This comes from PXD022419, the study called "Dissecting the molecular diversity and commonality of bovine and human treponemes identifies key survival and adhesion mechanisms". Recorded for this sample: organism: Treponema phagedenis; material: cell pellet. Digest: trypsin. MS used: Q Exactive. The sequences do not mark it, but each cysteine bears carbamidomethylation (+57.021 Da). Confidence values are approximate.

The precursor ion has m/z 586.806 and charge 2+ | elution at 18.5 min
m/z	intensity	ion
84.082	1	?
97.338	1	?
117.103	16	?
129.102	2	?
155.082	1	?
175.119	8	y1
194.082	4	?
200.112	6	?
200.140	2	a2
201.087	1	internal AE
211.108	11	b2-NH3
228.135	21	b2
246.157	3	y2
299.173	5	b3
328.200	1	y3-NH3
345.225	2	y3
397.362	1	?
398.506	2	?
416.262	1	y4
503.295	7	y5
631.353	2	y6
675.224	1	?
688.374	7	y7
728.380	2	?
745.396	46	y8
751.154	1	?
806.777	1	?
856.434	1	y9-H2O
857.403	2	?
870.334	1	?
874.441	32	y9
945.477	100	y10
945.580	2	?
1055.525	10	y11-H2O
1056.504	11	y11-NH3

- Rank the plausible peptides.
  #1 VQAEGGQSAVAR (secure, 99%)